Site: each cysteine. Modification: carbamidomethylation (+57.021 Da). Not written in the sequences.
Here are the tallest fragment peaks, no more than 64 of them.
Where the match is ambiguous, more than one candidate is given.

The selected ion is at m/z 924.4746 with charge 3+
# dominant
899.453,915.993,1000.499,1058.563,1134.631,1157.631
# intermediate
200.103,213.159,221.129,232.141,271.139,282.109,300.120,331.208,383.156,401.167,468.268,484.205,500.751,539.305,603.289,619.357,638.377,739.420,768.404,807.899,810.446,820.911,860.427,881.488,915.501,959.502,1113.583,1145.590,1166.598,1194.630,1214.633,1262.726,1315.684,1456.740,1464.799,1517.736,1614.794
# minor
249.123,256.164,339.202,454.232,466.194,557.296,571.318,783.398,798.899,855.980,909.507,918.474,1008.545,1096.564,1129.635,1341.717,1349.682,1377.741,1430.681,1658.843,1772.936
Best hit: TFTIRPVGADVPSDTTLTCTVAHVGR (confident)
Modified residues: only the fixed ones
Chemical formula: C119H195N35O39S
Precursor error: -1.9 ppm
Intensity explained: 64%
Bonds covered: 17 of 25
Peak annotations:
ion	m/z
y(2)	232.141
y(3)	331.208
y(4)	468.268
y(5)	539.305
y(6)	638.377
y(7)	739.420
y(8)	899.453
y(9)	1000.499
y(9)²⁺	500.751
y(10)	1113.583
y(10)²⁺	557.296
y(11)	1214.633
y(12)	1315.684
y(14)	1517.736
y(15)	1614.794
y(15)²⁺	807.899
b(2)	249.123
b(5)	619.357
b(10)	1058.563
b(11)	1157.631
b(13)	1341.717
b(14)	1456.740
b(16)	1658.843
y(10)-NH3	1096.564
y(15)-H2O²⁺	798.899
b(16)-H2O²⁺	820.911
a(2)	221.129
a(11)	1129.635
precursor-H2O³⁺	918.474
PSD-H2O internal	282.109
PSD internal	300.120
PSDT internal	401.167

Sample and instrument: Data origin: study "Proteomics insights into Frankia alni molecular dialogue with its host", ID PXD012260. Taxonomy: Frankia alni ACN14a. The sample: strain: ACN14a. Proteolysis was carried out with trypsin. Spectrometer: Q Exactive.